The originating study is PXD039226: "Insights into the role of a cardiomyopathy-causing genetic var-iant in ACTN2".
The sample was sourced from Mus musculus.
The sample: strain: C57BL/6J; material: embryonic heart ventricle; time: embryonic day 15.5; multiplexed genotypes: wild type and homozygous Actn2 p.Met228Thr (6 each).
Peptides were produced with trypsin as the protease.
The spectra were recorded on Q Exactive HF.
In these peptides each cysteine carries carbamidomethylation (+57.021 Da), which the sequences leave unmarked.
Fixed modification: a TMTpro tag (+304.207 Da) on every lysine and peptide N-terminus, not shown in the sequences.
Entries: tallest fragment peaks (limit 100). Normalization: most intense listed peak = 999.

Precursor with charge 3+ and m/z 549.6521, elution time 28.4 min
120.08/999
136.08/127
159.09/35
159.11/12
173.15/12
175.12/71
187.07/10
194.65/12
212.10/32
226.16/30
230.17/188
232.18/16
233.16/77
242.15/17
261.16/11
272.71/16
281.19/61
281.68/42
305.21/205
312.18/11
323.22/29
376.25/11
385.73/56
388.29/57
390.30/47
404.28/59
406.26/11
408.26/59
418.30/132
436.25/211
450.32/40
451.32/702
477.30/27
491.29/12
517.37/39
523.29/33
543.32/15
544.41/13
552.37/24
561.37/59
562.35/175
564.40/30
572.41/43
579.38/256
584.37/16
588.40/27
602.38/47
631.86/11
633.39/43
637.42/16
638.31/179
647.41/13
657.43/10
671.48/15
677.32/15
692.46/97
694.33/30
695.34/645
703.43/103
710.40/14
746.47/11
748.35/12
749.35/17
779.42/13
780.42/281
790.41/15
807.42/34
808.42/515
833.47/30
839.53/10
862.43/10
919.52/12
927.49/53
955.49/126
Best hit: MSDGLFLQK, probability 99%
Modified residues: only the fixed ones; Precursor mass error: -0.8 ppm; Bond coverage: 8 of 8; Source protein: Isocitrate dehydrogenase [NAD] subunit alpha, mitochondrial (Idh3a, Q9D6R2); Location: 206-214; Taxon: Mus musculus
Assignments: 120.08 imm F, 226.16 y1^2, 233.16 int LF-28, 242.15 int LQ, 261.16 int LF, 281.68 y2-17^2, 305.21 intact tag, 408.26 a1, 436.25 b1, 451.32 y1, 523.29 b2, 561.37 y2-18, 562.35 y2-17, 579.38 y2, 638.31 b3, 677.32 b4-18, 692.46 y3, 695.34 b4, 780.42 a5, 790.41 b5-18, 808.42 b5, 839.53 y4, 927.49 a6, 955.49 b6